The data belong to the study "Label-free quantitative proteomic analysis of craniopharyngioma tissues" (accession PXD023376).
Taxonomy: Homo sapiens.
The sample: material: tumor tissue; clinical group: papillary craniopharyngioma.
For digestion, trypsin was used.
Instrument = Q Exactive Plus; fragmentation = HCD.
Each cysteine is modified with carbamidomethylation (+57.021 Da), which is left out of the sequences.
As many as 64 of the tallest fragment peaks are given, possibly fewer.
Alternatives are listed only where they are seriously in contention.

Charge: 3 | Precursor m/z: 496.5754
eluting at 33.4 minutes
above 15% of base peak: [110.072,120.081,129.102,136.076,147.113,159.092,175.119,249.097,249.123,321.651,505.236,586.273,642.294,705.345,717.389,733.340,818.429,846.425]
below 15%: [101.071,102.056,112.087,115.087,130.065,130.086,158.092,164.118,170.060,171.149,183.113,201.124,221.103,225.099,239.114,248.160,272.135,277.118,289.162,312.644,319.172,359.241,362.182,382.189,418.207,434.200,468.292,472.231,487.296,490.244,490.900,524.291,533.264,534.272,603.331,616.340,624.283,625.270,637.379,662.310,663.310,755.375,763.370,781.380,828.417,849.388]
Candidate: RWENFIHSENR
Confidence in the match: very strong, 99%
Lower-ranked matches: none found
Molecular formula: C65H94N22O19
Error: -1.5 ppm
Share of listed intensity explained: 64%
Backbone bonds with an ion: 8 of 10
From protein: Casein kinase II subunit alpha' (CSNK2A2, P19784)
Neutral mass: 1486.704 Da
Residues the ladder does not order: R1-E3
Peak labels: immonium F at 120.081, immonium H at 110.072, y5 at 642.294, y4 at 505.236, b4 at 586.273, b5 at 733.340, b6 at 846.425, y5(2+) at 321.651, y1 at 175.119, immonium W at 159.092, a6 at 818.429, a5 at 705.345, y2 at 289.162, y5-18(2+) at 312.644, immonium E at 102.056, p-17(3+) at 490.900, y3 at 418.207, b3 at 472.231, y2-17 at 272.135, y6 at 755.375, int. HS at 225.099, y5-17 at 625.270, y1-17 at 158.092, y5-18 at 624.283, immonium R-17 at 112.087, b6-18 at 828.417
Likely also present: FETEQALR, 2+, precursor 497.25. Ions: b2 at 277.118, y3 at 359.241, y4 at 487.296, y5 at 616.340, y6 at 717.389